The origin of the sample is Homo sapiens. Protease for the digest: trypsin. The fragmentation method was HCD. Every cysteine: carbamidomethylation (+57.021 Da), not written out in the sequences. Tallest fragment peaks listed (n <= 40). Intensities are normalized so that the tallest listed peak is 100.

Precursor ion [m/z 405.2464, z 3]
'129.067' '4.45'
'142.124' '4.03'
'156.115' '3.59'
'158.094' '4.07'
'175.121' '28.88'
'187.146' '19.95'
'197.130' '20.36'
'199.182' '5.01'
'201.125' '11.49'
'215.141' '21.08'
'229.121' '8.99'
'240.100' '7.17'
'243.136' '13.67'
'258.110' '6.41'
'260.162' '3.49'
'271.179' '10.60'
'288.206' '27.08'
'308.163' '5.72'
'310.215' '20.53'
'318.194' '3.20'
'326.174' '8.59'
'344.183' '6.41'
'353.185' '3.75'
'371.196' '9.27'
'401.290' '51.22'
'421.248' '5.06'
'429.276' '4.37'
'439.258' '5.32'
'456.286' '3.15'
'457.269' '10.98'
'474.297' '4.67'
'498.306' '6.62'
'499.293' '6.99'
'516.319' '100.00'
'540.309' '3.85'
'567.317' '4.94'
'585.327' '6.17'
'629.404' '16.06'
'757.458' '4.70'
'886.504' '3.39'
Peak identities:
ion	m/z
y1 +R	175.121
y2 +I	288.206
y3 +L	401.290
y4 +D	516.319
y5 +I	629.404
y6 +Q	757.458
y7 +E	886.504
b2 +LT	215.141
b4 +LE	457.269
b5 +Q	585.327
y1-NH3	158.094
y2-NH3	271.179
y4-H2O	498.306
y4-NH3	499.293
b2-H2O	197.130
b3-H2O	310.215
b4-H2O	439.258
b5-H2O	567.317
a2	187.146
a4	429.276
internal-ID-CO	201.125
internal-ID	229.121
internal-EQ-H2O	240.100
internal-LE	243.136
internal-EQ	258.110
internal-TLE-H2O	326.174
internal-TLE	344.183
internal-LEQ-H2O	353.185
internal-LEQ	371.196
Matches: {"LTLEQIDLIR": 0.99}
Theoretical neutral mass: 1212.7078 Da
Share of listed intensity explained: 91%
From protein: Dipeptidase 2 (DPEP2, Q9H4A9)
Taxon: Homo sapiens
Observed mass: 1212.717 Da
Residues whose order the peaks leave open: L1-T2